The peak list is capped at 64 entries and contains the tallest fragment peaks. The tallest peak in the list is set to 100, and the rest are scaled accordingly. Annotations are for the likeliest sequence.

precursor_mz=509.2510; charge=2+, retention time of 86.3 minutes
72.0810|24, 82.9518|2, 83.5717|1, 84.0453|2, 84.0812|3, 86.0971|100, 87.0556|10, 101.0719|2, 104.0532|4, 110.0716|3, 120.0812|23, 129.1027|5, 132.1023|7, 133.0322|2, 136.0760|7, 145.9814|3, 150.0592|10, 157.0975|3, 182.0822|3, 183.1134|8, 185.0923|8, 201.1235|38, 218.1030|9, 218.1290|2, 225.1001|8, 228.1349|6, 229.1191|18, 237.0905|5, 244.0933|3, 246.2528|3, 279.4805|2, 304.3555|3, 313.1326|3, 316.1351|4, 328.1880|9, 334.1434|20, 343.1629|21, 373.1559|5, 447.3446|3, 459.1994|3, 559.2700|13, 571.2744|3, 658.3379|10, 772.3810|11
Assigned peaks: imm L/I (86.0971), a(2)+ (201.1235), imm V (72.0810), internal-VQD (343.1629), y(3)+ (334.1434), b(2)+ (229.1191), y(1)+ (150.0592), b(3)+ (328.1880), internal-PS (185.0923), internal-VQ (228.1349), y(2)+ (237.0905), imm M (104.0532), y(3)-H2O+ (316.1351), internal-QD (244.0933), internal-PS-CO (157.0975), b(5)+ (571.2744), imm Q-NH3 (84.0453), imm Q (101.0719)
First choice: DIVQDIPSM (0.99)
Mods: none; Calculated mass: 1016.4848 Da; Mass error: +2.6 ppm; Intensity explained: 65%; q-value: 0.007; Protein: Tetratricopeptide repeat protein 21A (TTC21A, Q8NDW8); Measured neutral mass: 1016.487 Da; Stretches of unproven order: D1-I2, Q4-D5

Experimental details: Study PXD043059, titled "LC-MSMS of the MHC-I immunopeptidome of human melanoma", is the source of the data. The specimen is from Homo sapiens. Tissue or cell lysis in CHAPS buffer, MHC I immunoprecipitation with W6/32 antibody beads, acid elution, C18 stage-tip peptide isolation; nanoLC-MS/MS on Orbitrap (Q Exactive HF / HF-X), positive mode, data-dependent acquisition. Sample details: extract: MHC class I immunoprecipitated peptides. No protease was used to prepare these peptides.